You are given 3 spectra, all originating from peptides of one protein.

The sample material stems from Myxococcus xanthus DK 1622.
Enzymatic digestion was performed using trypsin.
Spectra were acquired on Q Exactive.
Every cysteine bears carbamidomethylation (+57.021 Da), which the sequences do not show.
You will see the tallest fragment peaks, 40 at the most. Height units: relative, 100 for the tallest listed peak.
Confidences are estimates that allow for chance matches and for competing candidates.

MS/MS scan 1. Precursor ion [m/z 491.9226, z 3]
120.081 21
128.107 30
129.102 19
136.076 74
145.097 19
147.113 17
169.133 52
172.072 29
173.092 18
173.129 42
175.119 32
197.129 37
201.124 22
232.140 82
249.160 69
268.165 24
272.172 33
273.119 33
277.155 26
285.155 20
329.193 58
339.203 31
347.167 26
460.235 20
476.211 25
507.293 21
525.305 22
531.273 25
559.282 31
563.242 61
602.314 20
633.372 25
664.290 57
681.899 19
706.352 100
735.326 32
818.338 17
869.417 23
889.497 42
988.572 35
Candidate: VPVAASITATSEDGR, probability 0.99
Annotated peaks: 232.140 [y2], 563.242 [y5], 664.290 [y6], 169.133 [a2], 197.129 [b2], 273.119 [y5-H2O++], 735.326 [y7], 175.119 [y1], 339.203 [internal-PVAA], 347.167 [y3], 476.211 [y4], 268.165 [internal-PVA], 525.305 [b6], 507.293 [b6-H2O]

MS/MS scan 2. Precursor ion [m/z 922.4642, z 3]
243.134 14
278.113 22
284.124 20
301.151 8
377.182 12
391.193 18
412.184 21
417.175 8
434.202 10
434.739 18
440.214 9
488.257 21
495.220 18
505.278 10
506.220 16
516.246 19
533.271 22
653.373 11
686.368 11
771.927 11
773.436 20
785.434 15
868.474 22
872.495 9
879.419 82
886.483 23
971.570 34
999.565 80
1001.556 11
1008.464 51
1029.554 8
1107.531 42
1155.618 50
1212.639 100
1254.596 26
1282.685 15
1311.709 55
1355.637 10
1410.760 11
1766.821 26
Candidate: RISMPTVTIPADQTFVEPYIDTDR, probability 0.99
Annotated peaks: 879.419 [y7], 999.565 [b9], 1008.464 [y8], 1107.531 [y9], 971.570 [a9], 1766.821 [y15], 1254.596 [y10], 886.483 [b8], 868.474 [b8-H2O], 412.184 [internal-PADQ], 284.124 [internal-PAD], 434.739 [b8-H2O++], 391.193 [y3], 506.220 [y4], 1282.685 [b12], 785.434 [b7], 377.182 [internal-QTF], 686.368 [b6], 1355.637 [y11], 440.214 [y7++], 301.151 [y5-H2O++]

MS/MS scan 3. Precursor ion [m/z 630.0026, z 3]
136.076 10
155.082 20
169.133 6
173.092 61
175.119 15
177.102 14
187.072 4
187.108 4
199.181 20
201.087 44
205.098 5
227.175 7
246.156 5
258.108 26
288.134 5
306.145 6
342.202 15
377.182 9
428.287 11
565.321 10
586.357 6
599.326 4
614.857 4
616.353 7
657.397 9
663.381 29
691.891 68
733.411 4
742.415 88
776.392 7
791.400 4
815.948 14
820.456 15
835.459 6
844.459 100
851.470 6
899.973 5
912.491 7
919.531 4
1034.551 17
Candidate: AEGFTGPVTVALESPTRR, probability 0.99
Annotated peaks: 844.459 [y16++], 742.415 [y14++], 691.891 [y13++], 173.092 [a2], 201.087 [b2], 663.381 [y12++], 258.108 [b3], 155.082 [internal-GP], 175.119 [y1], 815.948 [y15++], 177.102 [internal-GF-CO], 565.321 [y10++], 616.353 [y5], 912.491 [y8-NH3], 835.459 [y16-H2O++], 306.145 [internal-GFT], 288.134 [internal-GFT-H2O], 205.098 [internal-GF], 899.973 [y17-H2O++], 187.072 [internal-EG], 733.411 [y14-H2O++], 599.326 [y5-NH3], 614.857 [y11++]

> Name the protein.
Uncharacterized protein (MXAN_1372, Q1DCJ4).

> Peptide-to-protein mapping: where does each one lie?
AEGFTGPVTVALESPTRR (186-203), RISMPTVTIPADQTFVEPYIDTDR (203-226), VPVAASITATSEDGR (231-245).

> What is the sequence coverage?
22%, that is 56 of 256 residues.